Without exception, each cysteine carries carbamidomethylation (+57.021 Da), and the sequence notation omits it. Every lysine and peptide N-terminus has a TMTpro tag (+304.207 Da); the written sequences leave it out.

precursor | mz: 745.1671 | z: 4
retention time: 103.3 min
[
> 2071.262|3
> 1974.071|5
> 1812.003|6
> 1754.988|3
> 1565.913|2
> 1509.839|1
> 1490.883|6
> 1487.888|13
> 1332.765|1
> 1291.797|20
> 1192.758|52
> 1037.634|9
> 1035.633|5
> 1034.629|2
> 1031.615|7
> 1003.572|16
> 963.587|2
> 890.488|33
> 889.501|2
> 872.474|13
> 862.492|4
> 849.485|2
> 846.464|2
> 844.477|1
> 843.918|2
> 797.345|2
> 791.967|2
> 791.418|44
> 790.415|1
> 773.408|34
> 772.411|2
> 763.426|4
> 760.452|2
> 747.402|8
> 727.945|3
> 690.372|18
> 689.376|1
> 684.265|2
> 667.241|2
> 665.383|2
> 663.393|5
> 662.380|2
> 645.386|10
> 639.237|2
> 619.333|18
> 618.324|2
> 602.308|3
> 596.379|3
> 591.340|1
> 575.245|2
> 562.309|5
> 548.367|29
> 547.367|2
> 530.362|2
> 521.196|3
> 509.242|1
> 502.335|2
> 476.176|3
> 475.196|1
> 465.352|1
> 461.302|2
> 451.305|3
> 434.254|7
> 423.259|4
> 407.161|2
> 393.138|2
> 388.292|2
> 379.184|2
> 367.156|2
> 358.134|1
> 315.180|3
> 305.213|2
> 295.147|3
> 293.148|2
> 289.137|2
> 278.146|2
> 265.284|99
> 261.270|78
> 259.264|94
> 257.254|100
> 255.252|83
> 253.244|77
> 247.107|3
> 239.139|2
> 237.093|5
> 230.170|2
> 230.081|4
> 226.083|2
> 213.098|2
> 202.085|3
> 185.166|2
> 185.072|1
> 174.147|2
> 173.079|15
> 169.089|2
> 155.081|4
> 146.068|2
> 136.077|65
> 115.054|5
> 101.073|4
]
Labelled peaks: 136.077 = Imm-Y, 305.213 = cleaved tag, 358.134 = int GGDQ, 393.138 = int YGGD, 434.254 = b(1)+, 530.362 = y(2)-H2O+, 548.367 = y(2)+, 562.309 = b(2)+, 591.340 = a(3)+, 602.308 = b(3)-NH3+, 619.333 = b(3)+, 645.386 = y(3)-H2O+, 662.380 = a(4)+, 663.393 = y(3)+, 690.372 = b(4)+, 727.945 = y(7)++, 763.426 = y(15)+++, 773.408 = b(5)-H2O+, 791.418 = b(5)+, 791.967 = y(8)++, 849.485 = y(9)++, 862.492 = a(6)+, 872.474 = b(6)-H2O+, 890.488 = b(6)+, 1003.572 = b(7)+, 1192.758 = y(5)+, 1291.797 = y(6)+, 1565.913 = y(8)-NH3+, 1754.988 = y(10)+, 1812.003 = y(11)+
ID: EQGATVLYGGDQYVPKDPK
How sure: almost certain, 99%
Elemental formula: C116[13C]21H216N26[15N]6O40
Theoretical neutral mass: 2976.6378 Da
Matched intensity: 36%
Bond coverage: 16 of 18
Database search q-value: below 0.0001
Observed mass: 2976.639 Da
Residues whose order the peaks leave open: P15-K16, P18-K19

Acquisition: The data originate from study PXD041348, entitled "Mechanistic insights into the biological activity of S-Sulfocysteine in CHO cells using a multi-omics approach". The analysed material came from Cricetulus griseus. Recorded for this sample: run type: fraction series; strain: CHO-K1 GS; material: cells; extract: tryptic peptides, high pH reversed-phase fraction; fraction: fraction 3. Digested with trypsin. What were the spectra measured on? timsTOF Pro.